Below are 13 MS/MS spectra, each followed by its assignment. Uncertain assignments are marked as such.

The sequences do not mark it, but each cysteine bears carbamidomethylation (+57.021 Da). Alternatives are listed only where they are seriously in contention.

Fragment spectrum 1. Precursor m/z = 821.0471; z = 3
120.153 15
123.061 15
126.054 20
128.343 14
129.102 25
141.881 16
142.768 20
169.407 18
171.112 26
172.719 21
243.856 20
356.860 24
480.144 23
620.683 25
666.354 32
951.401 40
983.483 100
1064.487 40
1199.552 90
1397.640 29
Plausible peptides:
  EGSEKYEQLPTSESETFATEAK (0.60)
Neutral mass: 2460.119 Da
Labelled peaks:
666.354 → y6
983.483 → y9
1199.552 → y11
1397.640 → y13
951.401 → b8
1064.487 → b9
129.102 → y1-H2O

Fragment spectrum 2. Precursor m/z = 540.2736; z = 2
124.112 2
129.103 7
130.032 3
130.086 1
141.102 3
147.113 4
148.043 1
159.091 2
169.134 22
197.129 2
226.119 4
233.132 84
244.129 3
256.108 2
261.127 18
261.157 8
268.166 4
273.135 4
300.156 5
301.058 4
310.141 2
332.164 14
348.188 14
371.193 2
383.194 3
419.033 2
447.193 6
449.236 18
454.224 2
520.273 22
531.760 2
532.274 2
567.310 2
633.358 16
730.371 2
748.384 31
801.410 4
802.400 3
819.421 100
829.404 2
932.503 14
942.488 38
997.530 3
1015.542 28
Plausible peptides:
  M[+15.9949]IADLATSNK (0.99)
Molecular formula: C44H78N12O17S; Matched intensity: 75%; Bonds covered: 9 of 9; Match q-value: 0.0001; Neutral mass: 1078.533 Da; Order not shown by the fragments: none
Labelled peaks:
147.113 → y1
261.157 → y2
348.188 → y3
449.236 → y4
520.273 → y5
633.358 → y6
748.384 → y7
819.421 → y8
932.503 → y9
261.127 → b2
332.164 → b3
447.193 → b4
129.103 → y1-H2O
130.086 → y1-NH3
244.129 → y2-NH3
730.371 → y7-H2O
801.410 → y8-H2O
802.400 → y8-NH3
197.129 → b2-CH4SO
268.166 → b3-CH4SO
383.194 → b4-CH4SO
233.132 → a2
531.760 → precursor-NH3++
300.156 → int. IAD
371.193 → int. ADLA

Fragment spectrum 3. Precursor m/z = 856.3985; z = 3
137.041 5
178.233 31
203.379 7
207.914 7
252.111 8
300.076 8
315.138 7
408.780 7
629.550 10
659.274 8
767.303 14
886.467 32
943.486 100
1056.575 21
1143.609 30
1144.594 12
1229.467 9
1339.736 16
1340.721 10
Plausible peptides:
  NHNSDQAM[+15.9949]AQDPVSLGPEVVEASR (0.90)
Molecular formula: C104H167N33O41S; Matched intensity: 65%; Bonds covered: 7 of 23; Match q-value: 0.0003; Neutral mass: 2566.174 Da; Order not shown by the fragments: N1-H2, N3-A7, M8-D11, P12-V13, P17-R24
Labelled peaks:
886.467 → y8
943.486 → y9
1056.575 → y10
1143.609 → y11
1339.736 → y13
252.111 → b2
767.303 → b7

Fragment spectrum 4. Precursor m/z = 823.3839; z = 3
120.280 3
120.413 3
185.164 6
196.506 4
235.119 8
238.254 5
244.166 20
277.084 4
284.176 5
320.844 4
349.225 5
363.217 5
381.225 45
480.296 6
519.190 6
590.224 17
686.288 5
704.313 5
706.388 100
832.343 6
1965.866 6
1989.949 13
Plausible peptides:
  M[+15.9949]ENQAIEAEASGSNNTVPEVPHK (0.90)
Molecular formula: C101H162N30O40S; Matched intensity: 74%; Bonds covered: 8 of 22; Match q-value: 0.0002; Neutral mass: 2467.130 Da; Order not shown by the fragments: M1-E2, N3-Q4, I6-E7, A8-V17, P18-E19, H22-K23
Labelled peaks:
284.176 → y2
381.225 → y3
480.296 → y4
706.388 → y6
277.084 → b2
519.190 → b4
590.224 → b5
832.343 → b7
363.217 → y3-H2O
686.288 → b6-NH3
235.119 → int. PH

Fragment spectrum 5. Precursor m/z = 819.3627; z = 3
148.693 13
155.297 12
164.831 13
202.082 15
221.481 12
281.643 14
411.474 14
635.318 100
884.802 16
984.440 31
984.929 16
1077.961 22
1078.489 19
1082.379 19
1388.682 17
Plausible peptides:
  SNTGEGGENADRYLNQDPEFSR (0.60)
Neutral mass: 2455.066 Da
Labelled peaks:
635.318 → y5
984.440 → y17++
202.082 → b2

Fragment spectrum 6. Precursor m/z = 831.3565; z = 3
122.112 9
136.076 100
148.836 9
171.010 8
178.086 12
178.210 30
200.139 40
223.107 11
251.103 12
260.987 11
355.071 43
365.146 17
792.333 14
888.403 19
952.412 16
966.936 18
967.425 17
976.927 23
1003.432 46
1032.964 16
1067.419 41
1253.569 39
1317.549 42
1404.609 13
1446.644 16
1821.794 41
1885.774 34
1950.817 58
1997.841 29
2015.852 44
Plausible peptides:
  YSNIESTDHQHLDAEM[+15.9949]QGNMR (0.75)
  YSNIESTDHQHLDAEMQGNM[+15.9949]R (0.15)
The peaks do not settle the modification site.
Neutral mass: 2491.048 Da
Labelled peaks (first sequence):
952.412 → y8
1067.419 → y9
1317.549 → y11
1885.774 → y16
251.103 → b2
365.146 → b3
2015.852 → b17
888.403 → y8-CH4SO
1003.432 → y9-CH4SO
1253.569 → y11-CH4SO
1821.794 → y16-CH4SO
1997.841 → b17-H2O
223.107 → a2
136.076 → immonium Y

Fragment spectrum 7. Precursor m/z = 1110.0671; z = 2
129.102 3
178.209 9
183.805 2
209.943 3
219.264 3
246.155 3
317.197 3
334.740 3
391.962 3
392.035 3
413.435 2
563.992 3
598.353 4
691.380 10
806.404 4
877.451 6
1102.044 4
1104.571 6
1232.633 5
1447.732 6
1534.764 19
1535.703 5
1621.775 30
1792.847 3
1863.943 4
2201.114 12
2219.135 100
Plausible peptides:
  KIDAGLSSSQQNLADSSSIAAR (0.90)
Molecular formula: C90H155N29O36; Matched intensity: 76%; Bonds covered: 10 of 21; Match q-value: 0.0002; Neutral mass: 2218.120 Da; Order not shown by the fragments: K1-L6, S9-Q10, N12-L13, S16-I19, A21-R22
Labelled peaks:
246.155 → y2
317.197 → y3
691.380 → y7
806.404 → y8
877.451 → y9
1104.571 → y11
1232.633 → y12
1447.732 → y14
1534.764 → y15
1621.775 → y16
598.353 → b6
2219.135 → precursor

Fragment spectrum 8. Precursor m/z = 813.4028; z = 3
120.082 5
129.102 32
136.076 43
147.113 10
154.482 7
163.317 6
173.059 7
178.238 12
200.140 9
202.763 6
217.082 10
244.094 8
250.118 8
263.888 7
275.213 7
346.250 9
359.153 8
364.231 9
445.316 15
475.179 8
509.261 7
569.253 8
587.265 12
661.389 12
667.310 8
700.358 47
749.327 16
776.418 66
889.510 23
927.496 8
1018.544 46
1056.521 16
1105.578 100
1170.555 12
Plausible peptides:
  KDDDLLLNENYSEIDTDVAKK (0.99)
Molecular formula: C104H168N26O41; Matched intensity: 84%; Bonds covered: 15 of 20; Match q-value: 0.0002; Neutral mass: 2437.187 Da; Order not shown by the fragments: K1-D3, D4-L5, L7-N8, T16-D17
Labelled peaks:
147.113 → y1
275.213 → y2
346.250 → y3
445.316 → y4
661.389 → y6
776.418 → y7
889.510 → y8
1018.544 → y9
1105.578 → y10
359.153 → b3
587.265 → b5
700.358 → b6
927.496 → b8
1056.521 → b9
1170.555 → b10
667.310 → b11++
129.102 → y1-H2O
569.253 → b5-H2O
200.140 → int. AK
217.082 → int. SE
244.094 → int. NE
136.076 → immonium Y

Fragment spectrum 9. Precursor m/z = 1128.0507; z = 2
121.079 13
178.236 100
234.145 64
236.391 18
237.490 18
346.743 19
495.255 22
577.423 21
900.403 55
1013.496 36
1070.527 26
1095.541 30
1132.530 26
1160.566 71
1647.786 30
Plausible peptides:
  DERQELELFGTGNTGINFSK (0.90)
Molecular formula: C97H151N27O35; Matched intensity: 61%; Bonds covered: 7 of 19; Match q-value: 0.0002; Neutral mass: 2254.087 Da; Order not shown by the fragments: E2-E7, G10-G15, N17-F18, S19-K20
Labelled peaks:
234.145 → y2
495.255 → y4
1095.541 → y11
1070.527 → y19++
900.403 → b7
1013.496 → b8
1160.566 → b9
1647.786 → b15

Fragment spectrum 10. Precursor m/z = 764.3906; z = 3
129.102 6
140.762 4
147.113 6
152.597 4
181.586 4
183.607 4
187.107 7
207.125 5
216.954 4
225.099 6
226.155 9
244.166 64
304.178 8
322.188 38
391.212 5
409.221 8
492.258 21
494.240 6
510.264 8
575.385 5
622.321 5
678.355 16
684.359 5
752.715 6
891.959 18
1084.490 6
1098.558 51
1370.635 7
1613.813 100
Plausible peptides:
  LAHSTPAPPSPHPDWQNLTPK (0.90)
Molecular formula: C104H155N29O30; Matched intensity: 79%; Bonds covered: 7 of 20; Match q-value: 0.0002; Neutral mass: 2290.150 Da; Order not shown by the fragments: L1-H3, P6-A7, P8-H12, P13-T19
Labelled peaks:
147.113 → y1
244.166 → y2
1098.558 → y9
1613.813 → y14
322.188 → b3
409.221 → b4
510.264 → b5
678.355 → b7
129.102 → y1-H2O
226.155 → y2-H2O
304.178 → b3-H2O
391.212 → b4-H2O
492.258 → b5-H2O
225.099 → int. HS

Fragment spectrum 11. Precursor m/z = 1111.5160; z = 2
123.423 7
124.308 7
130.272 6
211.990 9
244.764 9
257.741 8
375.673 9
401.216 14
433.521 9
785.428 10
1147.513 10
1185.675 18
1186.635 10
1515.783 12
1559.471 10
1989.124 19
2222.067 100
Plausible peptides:
  VESDM[+15.9949]EGGDTPALYQVLPER (0.60)
Neutral mass: 2221.017 Da
Labelled peaks:
401.216 → y3
1185.675 → y10
1515.783 → y14

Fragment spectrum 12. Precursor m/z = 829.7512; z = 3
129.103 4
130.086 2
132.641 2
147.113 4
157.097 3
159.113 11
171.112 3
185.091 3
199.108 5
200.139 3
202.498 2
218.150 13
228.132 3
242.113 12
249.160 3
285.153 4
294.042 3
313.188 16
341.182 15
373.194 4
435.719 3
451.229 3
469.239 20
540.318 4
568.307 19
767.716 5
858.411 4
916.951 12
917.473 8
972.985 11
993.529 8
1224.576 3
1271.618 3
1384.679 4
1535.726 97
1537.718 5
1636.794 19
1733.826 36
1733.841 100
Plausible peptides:
  SVPSGVQVPTPSQDDVRVEYEAK (0.90)
Molecular formula: C107H171N29O39; Matched intensity: 76%; Bonds covered: 8 of 22; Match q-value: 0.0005; Neutral mass: 2486.232 Da; Order not shown by the fragments: S1-V2, P3-Q7, P11-D15, V16-E21
Labelled peaks:
147.113 → y1
218.150 → y2
993.529 → y8
1535.726 → y13
1636.794 → y14
1733.841 → y15
916.951 → y16++
767.716 → y21+++
129.103 → y1-H2O
130.086 → y1-NH3
200.139 → y2-H2O
858.411 → y15-H2O++
159.113 → a2
157.097 → int. GV
171.112 → int. PT-CO
185.091 → int. PS
199.108 → int. PT
242.113 → int. PSG
285.153 → int. GVQ
341.182 → int. VPSG
469.239 → int. PSGVQ
568.307 → int. PSGVQV

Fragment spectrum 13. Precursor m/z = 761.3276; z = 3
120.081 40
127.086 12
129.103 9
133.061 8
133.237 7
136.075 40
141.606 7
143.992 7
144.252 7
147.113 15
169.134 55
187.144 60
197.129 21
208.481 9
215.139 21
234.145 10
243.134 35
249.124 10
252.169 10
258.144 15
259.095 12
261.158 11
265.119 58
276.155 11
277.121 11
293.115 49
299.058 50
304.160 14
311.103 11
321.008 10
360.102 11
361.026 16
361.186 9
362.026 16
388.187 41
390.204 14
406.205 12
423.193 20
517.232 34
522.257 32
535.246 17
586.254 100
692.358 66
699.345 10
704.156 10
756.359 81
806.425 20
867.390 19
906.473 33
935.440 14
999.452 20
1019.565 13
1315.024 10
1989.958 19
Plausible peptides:
  EYLEFLDDEEDQGIYM[+15.9949]EK (0.99)
Molecular formula: C100H144N20O39S; Matched intensity: 57%; Bonds covered: 10 of 17; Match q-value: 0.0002; Neutral mass: 2280.961 Da; Order not shown by the fragments: E1-Y2, F5-E10, D11-Q12
Labelled peaks:
147.113 → y1
276.155 → y2
423.193 → y3
586.254 → y4
699.345 → y5
756.359 → y6
999.452 → y8
293.115 → b2
406.205 → b3
535.246 → b4
129.103 → y1-H2O
258.144 → y2-H2O
522.257 → y4-CH4SO
867.390 → y7-NH3
388.187 → b3-H2O
517.232 → b4-H2O
265.119 → a2
215.139 → int. LE-CO
243.134 → int. LE
249.124 → int. EF-CO
259.095 → int. EE
277.121 → int. EF
390.204 → int. LEF
120.081 → immonium F
136.075 → immonium Y

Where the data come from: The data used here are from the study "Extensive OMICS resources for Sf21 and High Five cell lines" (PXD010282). Species listed for the study: Spodoptera frugiperda and Trichoplusia ni. The peptides come from proteins digested with trypsin. Multiply charged fragments may be listed at their singly charged m/z, since the data were charge-deconvoluted.